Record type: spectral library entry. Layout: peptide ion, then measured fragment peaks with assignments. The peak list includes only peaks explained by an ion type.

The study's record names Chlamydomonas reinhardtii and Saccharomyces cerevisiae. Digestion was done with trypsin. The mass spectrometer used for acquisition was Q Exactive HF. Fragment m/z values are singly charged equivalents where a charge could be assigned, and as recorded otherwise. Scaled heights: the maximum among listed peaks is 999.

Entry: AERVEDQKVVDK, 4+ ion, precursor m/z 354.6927
- 102.055 (157) imm E,
- 129.102 (999) y1-H2O+,
- 130.086 (267) y1-NH3+,
- 147.113 (341) y1+,
- 173.092 (119) a2+,
- 244.130 (65) y2-H2O+,
- 262.139 (417) y2+,
- 349.713 (112) y6-H2O++,
- 350.206 (194) y6-NH3++,
- 357.186 (61) b3+,
- 361.208 (225) y3+,
- 385.220 (49) internal-ERV,
- 460.276 (250) y4+,
- 500.246 (215) internal-RVED,
- 514.263 (83) internal-ERVE,
- 588.368 (44) y5+,
- 700.329 (62) b6+
Assignment confidence: very high

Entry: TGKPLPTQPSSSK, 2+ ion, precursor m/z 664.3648
- 129.102 (999) y1-H2O+,
- 130.087 (22) y1-NH3+,
- 147.113 (40) y1+,
- 159.077 (19) b2+,
- 183.150 (70) internal-PL-CO,
- 185.093 (15) internal-PS,
- 186.124 (218) internal-GK,
- 211.145 (45) internal-PL,
- 234.146 (21) y2+,
- 269.162 (29) b3-H2O+,
- 287.171 (89) b3+,
- 321.179 (14) y3+,
- 327.165 (29) internal-PTQ,
- 339.239 (19) internal-KPL,
- 384.225 (33) b4+,
- 487.250 (23) y5-H2O+,
- 497.307 (79) b5+,
- 505.261 (232) y5+,
- 537.303 (38) internal-PLPTQ,
- 616.294 (19) y6-NH3+,
- 633.320 (13) y6+,
- 734.364 (15) y7+,
- 813.405 (21) y8-H2O+,
- 823.456 (15) b8+,
- 831.420 (484) y8+,
- 944.505 (54) y9+,
- 1024.541 (11) y10-NH3+,
- 1041.557 (664) y10+,
- 1169.648 (28) y11+
Assignment confidence: very high

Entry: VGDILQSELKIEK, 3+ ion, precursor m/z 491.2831
- 102.055 (112) imm E,
- 129.102 (999) a2+,
- 130.086 (231) y1-NH3+,
- 147.113 (360) y1+,
- 157.097 (344) b2+,
- 258.145 (179) y2-H2O+,
- 272.125 (192) b3+,
- 286.140 (667) internal-GDI,
- 389.239 (100) y3+,
- 399.223 (108) internal-GDIL,
- 479.267 (143) y8-NH3++,
- 630.419 (136) y5+,
- 686.884 (130) y12++,
- 759.458 (130) y6+,
- 846.491 (719) y7+,
- 957.530 (198) y8-NH3+,
- 974.553 (268) y8+,
- 1087.633 (410) y9+
Assignment confidence: very high

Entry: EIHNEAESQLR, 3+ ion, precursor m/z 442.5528
- 101.071 (42) imm Q,
- 102.055 (406) a1+,
- 110.072 (183) imm H,
- 158.092 (78) y1-NH3+,
- 173.093 (29) internal-EA-CO,
- 175.119 (352) y1+,
- 201.088 (39) internal-EA,
- 215.141 (47) a2+,
- 216.099 (111) internal-SQ,
- 238.617 (37) b4-H2O++,
- 243.638 (33) y4-NH3++,
- 244.094 (27) internal-NE,
- 252.109 (81) internal-HN,
- 271.176 (85) y2-NH3+,
- 288.204 (286) y2+,
- 362.183 (216) b3-H2O+,
- 363.141 (30) internal-HNE-H2O,
- 380.194 (113) b3+,
- 381.151 (72) internal-HNE,
- 399.236 (185) y3-NH3+,
- 416.261 (214) y3+,
- 452.190 (29) internal-HNEA,
- 476.224 (432) b4-H2O+,
- 486.263 (73) y4-NH3+,
- 494.233 (61) b4+,
- 503.294 (999) y4+,
- 605.268 (803) b5-H2O+,
- 614.324 (373) y5-H2O+,
- 623.278 (205) b5+,
- 632.337 (528) y5+,
- 676.303 (189) b6-H2O+,
- 694.315 (79) b6+,
- 703.373 (26) y6+,
- 805.343 (27) b7-H2O+
Assignment confidence: very high